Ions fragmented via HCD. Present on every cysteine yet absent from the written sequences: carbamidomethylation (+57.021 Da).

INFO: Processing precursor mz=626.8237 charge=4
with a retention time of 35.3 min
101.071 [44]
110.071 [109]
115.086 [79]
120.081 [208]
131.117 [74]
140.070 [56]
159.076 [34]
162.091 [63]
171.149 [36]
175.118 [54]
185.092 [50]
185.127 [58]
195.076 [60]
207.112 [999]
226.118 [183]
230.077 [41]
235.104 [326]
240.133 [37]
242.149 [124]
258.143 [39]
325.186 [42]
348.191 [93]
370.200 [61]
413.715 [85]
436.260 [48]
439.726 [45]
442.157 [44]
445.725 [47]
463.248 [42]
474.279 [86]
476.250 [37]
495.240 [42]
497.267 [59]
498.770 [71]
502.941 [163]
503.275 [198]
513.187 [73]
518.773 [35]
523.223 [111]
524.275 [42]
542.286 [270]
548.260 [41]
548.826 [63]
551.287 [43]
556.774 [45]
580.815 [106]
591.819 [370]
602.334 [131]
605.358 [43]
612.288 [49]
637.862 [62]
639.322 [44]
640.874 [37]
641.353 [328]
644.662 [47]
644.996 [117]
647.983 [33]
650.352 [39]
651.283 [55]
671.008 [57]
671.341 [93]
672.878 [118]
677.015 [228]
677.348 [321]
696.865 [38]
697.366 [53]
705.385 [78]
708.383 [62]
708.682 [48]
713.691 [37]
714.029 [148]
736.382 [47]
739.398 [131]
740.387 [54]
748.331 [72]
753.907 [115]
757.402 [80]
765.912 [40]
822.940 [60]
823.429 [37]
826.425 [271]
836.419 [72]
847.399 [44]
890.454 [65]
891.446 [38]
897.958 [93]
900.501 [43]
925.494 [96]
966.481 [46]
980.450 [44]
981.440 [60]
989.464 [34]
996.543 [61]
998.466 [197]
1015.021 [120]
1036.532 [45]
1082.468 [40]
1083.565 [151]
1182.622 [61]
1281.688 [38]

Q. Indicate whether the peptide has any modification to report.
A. No modification to report.

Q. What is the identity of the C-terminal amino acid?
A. Asparagine (N)

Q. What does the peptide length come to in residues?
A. Number of residues: 23.

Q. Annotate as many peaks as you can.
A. [(474.279, "y4"), (602.334, "y5"), (739.398, "y6"), (370.200, "y6^2"), (826.425, "y7"), (413.715, "y7^2"), (925.494, "y8"), (463.248, "y8^2"), (996.543, "y9"), (498.770, "y9^2"), (1083.565, "y10"), (542.286, "y10^2"), (1182.622, "y11"), (591.819, "y11^2"), (1281.688, "y12"), (641.353, "y12^2"), (705.385, "y13^2"), (753.907, "y14^2"), (502.941, "y14^3"), (897.958, "y17^2"), (966.481, "y18^2"), (644.662, "y18^3"), (1015.021, "y19^2"), (677.015, "y19^3"), (757.402, "y21^3"), (235.104, "b2"), (348.191, "b3"), (476.250, "b4"), (998.466, "b9"), (548.260, "b10^2"), (612.288, "b11^2"), (696.865, "y13-NH3^2"), (980.450, "b9-H2O"), (981.440, "b9-NH3"), (207.112, "a2"), (159.076, "SA internal"), (226.118, "QP internal"), (240.133, "VSA-H2O internal"), (242.149, "LQ internal"), (258.143, "VSA internal"), (325.186, "PQV internal"), (523.223, "PHSSN internal"), (101.071, "imm Q"), (110.071, "imm H"), (120.081, "imm F"), (503.275, "y14^3 13C"), (677.348, "y19^3 13C"), (697.366, "y13-NH3^2 13C")]

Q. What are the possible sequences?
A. SFLQPHSSNPQVVSAVSHQGKRN (near certain)